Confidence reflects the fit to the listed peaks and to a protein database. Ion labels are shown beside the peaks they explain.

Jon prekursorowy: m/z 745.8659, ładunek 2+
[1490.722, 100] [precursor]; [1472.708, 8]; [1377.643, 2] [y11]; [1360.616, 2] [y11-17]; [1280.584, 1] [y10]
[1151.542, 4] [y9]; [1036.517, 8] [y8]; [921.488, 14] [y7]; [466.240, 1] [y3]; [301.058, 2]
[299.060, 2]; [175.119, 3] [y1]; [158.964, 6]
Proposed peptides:
1. LPEDDGLREYQR [firm, 99%]
Mods: none
Error: +0.8 ppm
Explained intensity: 89%
Backbone bonds with an ion: 7 of 11
Source protein: ABC uptake transporter, ATP-binding protein (NVIE_025900, A0A060HTU7)
Position in protein: 236-247
Organism: Nitrososphaera viennensis
Measured neutral mass: 1489.717 Da
Order not shown by the fragments: G6-E9, Y10-Q11

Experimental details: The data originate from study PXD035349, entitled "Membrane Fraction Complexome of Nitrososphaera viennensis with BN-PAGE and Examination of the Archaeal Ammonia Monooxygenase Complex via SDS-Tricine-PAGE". The biological material was derived from Nitrososphaera viennensis EN76. Conditions of this sample: strain: EN76; material: membrane fraction; medium: freshwater medium with ammonium chloride and pyruvate; setting: continuous bioreactor culture; extract: n-dodecyl-beta-D-maltoside solubilised membrane proteins, gel bands. Digested with trypsin. The instrument used was Q Exactive HF. These are deconvoluted peaks, so an ion of higher charge, the precursor included, can appear at its 1+ m/z.